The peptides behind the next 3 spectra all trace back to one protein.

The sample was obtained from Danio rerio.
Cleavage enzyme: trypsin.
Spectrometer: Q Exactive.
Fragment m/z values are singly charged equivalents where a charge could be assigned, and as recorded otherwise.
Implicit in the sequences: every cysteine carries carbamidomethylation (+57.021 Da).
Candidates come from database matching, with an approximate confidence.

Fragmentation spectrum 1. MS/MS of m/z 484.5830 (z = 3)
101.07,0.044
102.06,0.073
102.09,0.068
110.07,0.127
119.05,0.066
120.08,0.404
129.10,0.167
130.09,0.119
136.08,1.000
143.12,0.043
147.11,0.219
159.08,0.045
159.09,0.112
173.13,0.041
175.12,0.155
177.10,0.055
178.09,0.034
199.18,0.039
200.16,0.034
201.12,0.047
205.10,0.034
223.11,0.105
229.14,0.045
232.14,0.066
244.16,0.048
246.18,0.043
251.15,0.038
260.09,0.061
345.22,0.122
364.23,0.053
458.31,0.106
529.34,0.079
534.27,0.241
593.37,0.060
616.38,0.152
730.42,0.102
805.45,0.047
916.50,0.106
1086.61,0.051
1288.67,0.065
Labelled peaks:
mz,ion
147.11,y1 +K
246.18,y2 +V
593.37,y5 +TVF
730.42,y6 +H
916.50,y7 +W
1086.61,y9 +GL
1288.67,y11 +SD
129.10,y1-H2O
130.09,y1-NH3
223.11,a2
173.13,int(TV-CO)
201.12,int(TV)
260.09,int(SDG)
110.07,imm. H
120.08,imm. F
136.08,imm. Y
159.09,imm. W
Putative IDs:
1. YSDGLWHTVFVK, probability 0.99

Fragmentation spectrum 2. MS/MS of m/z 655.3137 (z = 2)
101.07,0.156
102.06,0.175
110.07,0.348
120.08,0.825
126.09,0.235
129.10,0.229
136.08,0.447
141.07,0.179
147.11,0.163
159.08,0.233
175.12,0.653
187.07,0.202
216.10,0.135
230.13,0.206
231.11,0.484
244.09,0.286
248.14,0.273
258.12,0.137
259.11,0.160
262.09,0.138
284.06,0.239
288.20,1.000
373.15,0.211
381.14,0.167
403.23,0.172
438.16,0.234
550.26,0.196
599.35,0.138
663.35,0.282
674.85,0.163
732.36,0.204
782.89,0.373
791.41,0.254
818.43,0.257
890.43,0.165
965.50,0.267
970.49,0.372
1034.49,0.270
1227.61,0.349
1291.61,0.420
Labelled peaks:
mz,ion
175.12,y1 +R
288.20,y2 +L
403.23,y3 +D
550.26,y4 +M[+15.9949]
663.35,y5 +L
791.41,y6 +Q
1034.49,y8 +NE
599.35,y5-CH4SO
258.12,b2-H2O
259.11,b2-NH3
373.15,b3-NH3
101.07,a1
248.14,a2
216.10,int(NE-CO)
244.09,int(NE)
102.06,imm. E
120.08,imm. F
Putative IDs:
1. QFNEQLM[+15.9949]DLR, probability 0.99

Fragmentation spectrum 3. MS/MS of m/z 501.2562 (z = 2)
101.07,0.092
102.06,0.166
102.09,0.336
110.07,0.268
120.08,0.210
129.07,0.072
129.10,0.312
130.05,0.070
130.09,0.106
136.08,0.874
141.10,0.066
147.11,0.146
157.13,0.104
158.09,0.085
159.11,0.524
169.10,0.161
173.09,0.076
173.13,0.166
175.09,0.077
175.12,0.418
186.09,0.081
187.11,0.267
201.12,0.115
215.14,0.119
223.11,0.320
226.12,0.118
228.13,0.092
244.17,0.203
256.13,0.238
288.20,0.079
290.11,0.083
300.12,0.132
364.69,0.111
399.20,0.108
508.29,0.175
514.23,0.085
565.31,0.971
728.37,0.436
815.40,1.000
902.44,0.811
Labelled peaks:
mz,ion
175.12,y1 +R
288.20,y2 +L
508.29,y4 +GY
565.31,y5 +G
728.37,y6 +Y
364.69,y6 2+
815.40,y7 +S
902.44,y8 +S
187.11,b2 +VS
158.09,y1-NH3
399.20,y7-H2O 2+
169.10,b2-H2O
256.13,b3-H2O
159.11,a2
136.08,imm. Y
Putative IDs:
1. VSSYGGYLR, probability 0.99

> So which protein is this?
Laminin subunit alpha-5 isoform X1 (lama5, A0AC58IIP2).